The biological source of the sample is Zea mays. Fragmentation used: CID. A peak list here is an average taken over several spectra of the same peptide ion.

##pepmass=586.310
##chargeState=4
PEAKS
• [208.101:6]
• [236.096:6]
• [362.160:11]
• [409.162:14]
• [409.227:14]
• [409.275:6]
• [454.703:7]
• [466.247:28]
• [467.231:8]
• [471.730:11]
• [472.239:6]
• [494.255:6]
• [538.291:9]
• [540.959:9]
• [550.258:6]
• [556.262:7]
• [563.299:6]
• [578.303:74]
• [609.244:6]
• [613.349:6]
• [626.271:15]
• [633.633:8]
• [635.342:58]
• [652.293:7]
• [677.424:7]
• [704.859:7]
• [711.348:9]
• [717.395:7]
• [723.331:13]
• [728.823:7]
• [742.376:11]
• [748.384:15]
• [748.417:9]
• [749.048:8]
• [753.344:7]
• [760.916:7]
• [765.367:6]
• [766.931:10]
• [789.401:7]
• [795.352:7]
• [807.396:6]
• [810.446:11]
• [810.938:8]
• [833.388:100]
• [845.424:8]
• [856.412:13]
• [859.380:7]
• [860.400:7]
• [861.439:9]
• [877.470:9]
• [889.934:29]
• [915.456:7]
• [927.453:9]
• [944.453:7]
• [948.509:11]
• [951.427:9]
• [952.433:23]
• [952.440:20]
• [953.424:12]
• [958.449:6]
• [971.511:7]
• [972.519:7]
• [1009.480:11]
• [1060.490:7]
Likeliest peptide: VLLTHIPLYRPDNSPC[Carbamidomethyl]GPHR
Chance of being right: 0.90
Modifications: carbamidomethylation on C16
Matched intensity: 36%
Backbone bonds with an ion: 9 of 19
Order not fixed by the main ion series: L2-T4, P7-N13, P18-R20
Peak identities:
362.160  y6++
409.227  y3
409.275  b4-H2O
466.247  y4
609.244  y5-NH3
626.271  y5
677.424  b6
723.331  y6
742.376  internal-PLYRPD
748.384  y19+++
766.931  b13++
810.446  b14++
810.938  b14++ isotope
833.388  y14++
889.934  y15++
958.449  y16++